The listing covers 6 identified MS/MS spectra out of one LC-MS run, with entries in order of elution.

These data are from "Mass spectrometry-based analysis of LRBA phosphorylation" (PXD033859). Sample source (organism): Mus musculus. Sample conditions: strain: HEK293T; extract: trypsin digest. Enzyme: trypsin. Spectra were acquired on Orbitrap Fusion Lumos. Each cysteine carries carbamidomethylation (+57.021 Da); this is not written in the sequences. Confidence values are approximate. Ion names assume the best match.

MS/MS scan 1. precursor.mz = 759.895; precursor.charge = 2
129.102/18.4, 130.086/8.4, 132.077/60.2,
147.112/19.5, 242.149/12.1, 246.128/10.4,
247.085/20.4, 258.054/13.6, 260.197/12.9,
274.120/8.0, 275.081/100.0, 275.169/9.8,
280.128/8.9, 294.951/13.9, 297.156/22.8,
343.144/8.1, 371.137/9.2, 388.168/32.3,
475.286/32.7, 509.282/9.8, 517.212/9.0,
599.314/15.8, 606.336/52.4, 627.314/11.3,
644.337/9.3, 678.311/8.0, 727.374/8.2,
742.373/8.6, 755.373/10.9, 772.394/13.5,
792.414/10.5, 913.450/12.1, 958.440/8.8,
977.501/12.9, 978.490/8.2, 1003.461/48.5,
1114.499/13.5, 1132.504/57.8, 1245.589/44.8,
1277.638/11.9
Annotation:
mz,ion
147.11,y1 +K
275.17,y3 +AG
509.28,y5 +PH
606.34,y6 +P
792.41,y7 +W
977.50,y9 +GQ
1277.64,y12 +GDK
242.15,b2 +LQ
599.31,b6
727.37,b7 +Q
913.45,b8 +W
129.10,y1-H2O
130.09,y1-NH3
Putative peptide: LQGDKGQWPPHAGK
Est. probability: 0.99

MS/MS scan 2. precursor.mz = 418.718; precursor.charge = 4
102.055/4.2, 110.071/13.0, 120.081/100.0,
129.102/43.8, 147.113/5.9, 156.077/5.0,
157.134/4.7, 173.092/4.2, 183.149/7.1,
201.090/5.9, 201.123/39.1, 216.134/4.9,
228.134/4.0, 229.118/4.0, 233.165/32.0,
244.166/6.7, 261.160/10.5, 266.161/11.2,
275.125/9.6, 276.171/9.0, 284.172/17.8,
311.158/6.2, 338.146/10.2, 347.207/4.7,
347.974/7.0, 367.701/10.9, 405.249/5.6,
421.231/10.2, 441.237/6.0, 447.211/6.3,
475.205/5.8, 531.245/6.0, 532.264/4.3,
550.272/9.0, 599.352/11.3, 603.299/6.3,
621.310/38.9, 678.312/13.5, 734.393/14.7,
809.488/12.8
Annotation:
mz,ion
147.11,y1 +K
284.17,y2 +H
421.23,y3 +H
550.27,y4 +E
621.31,y5 +A
311.16,y5++
734.39,y6 +L
367.70,y6++
441.24,y7++ +F
276.17,b2 +FK
347.21,b3 +A
678.31,b6 +ESD
129.10,y1-H2O
266.16,y2-H2O
532.26,y4-H2O
603.30,y5-H2O
201.12,int(DL-CO)
229.12,int(DL)
233.17,int(LF-CO)
261.16,int(LF)
275.13,int(HH)
338.15,int(AEH)
475.21,int(AEHH)
102.06,imm E
110.07,imm H
120.08,imm F
Putative peptide: FKAESDLFLAEHHK
Est. probability: 0.99

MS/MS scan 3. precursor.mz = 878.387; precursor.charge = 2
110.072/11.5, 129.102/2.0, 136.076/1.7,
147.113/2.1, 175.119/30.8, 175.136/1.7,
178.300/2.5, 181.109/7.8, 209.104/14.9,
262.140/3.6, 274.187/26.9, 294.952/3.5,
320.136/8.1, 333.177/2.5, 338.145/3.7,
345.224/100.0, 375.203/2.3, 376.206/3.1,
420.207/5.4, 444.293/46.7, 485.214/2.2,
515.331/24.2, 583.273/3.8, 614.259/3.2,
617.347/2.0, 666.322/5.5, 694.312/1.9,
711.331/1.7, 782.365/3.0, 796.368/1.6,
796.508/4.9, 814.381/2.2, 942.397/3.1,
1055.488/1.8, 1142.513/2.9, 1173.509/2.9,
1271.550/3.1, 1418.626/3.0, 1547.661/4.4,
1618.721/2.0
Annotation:
mz,ion
147.11,y1 +K
262.14,y2 +D
333.18,y3 +A
420.21,y4 +S
583.27,y5 +Y
711.33,y6 +Q
782.37,y7 +A
942.40,y8 +C
1055.49,y9 +L
1142.51,y10 +S
1271.55,y11 +E
1418.63,y12 +F
1547.66,y13 +E
1618.72,y14 +A
209.10,b2 +HA
338.15,b3 +E
485.21,b4 +F
614.26,b5 +E
814.38,b7 +SL
1173.51,b10 +CAQ
129.10,y1-H2O
694.31,y6-NH3
320.14,b3-H2O
796.37,b7-H2O
181.11,a2
110.07,imm H
136.08,imm Y
Putative peptide: HAEFESLCAQYSADK
Est. probability: 0.99

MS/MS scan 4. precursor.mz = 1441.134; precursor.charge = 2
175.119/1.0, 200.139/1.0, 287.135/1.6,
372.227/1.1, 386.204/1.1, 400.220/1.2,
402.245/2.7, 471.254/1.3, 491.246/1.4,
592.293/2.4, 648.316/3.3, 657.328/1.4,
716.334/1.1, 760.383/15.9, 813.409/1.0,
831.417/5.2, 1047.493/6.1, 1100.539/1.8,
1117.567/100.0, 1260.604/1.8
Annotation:
mz,ion
491.25,y4
592.29,y5 +T
760.38,y7 +PA
831.42,y8 +A
1047.49,y10 +SE
1260.60,y12 +NV
287.14,b3 +ATN
400.22,b4 +L
471.25,b5 +A
386.20,y3-H2O
813.41,y8-H2O
372.23,a4
Putative peptide: ATNLAGETESVSDCADNVSEAPATSEQK
Est. probability: 0.90

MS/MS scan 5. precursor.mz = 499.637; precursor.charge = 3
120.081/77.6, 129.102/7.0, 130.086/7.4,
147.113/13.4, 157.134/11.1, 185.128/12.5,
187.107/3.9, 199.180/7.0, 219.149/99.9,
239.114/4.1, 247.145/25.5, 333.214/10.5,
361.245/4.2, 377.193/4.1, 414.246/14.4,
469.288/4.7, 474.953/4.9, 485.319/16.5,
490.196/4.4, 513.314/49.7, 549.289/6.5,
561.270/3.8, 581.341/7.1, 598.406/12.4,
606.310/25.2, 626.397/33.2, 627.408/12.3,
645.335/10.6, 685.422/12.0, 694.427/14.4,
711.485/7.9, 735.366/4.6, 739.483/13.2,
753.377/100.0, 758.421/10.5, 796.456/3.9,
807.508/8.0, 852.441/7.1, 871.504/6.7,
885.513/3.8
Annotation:
mz,ion
147.11,y1 +K
361.25,y3 +TL
645.34,y5 +M(ox)H
758.42,y6 +I
871.50,y7 +L
414.25,b4
513.31,b5 +V
626.40,b6 +L
739.48,b7 +L
129.10,y1-H2O
130.09,y1-NH3
581.34,y5-CH4SO
694.43,y6-CH4SO
807.51,y7-CH4SO
120.08,b2-NH3++
485.32,a5
598.41,a6
711.49,a7
Putative peptide: RVGTVLLIM(ox)HTLK
Est. probability: 0.98

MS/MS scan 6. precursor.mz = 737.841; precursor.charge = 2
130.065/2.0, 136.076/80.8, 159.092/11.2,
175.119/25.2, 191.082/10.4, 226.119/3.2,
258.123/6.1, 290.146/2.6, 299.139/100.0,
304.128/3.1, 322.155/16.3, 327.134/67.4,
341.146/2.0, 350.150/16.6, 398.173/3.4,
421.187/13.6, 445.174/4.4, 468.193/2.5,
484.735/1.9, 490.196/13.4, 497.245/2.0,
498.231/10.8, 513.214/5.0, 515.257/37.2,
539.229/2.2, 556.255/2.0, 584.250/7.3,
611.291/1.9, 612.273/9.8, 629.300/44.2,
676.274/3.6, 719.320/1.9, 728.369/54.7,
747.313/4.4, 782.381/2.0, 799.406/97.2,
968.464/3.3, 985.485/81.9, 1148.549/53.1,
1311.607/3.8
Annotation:
mz,ion
175.12,y1 +R
290.15,y2 +D
515.26,y4 +PQ
629.30,y5 +N
728.37,y6 +V
799.41,y7 +A
985.49,y8 +W
1148.55,y9 +Y
1311.61,y10 +Y
327.13,b2 +YY
490.20,b3 +Y
676.27,b4 +W
747.31,b5 +A
497.25,y4-H2O
498.23,y4-NH3
611.29,y5-H2O
612.27,y5-NH3
782.38,y7-NH3
968.46,y8-NH3
484.74,y8-NH3++
299.14,a2
719.32,a5
226.12,int(PQ)
258.12,int(WA)
322.16,int(YW-CO)
341.15,int(PQD)
350.15,int(YW)
421.19,int(YWA)
513.21,int(YYW)
584.25,int(YYWA)
136.08,imm Y
159.09,imm W
Putative peptide: YYYWAVNPQDR
Est. probability: 0.99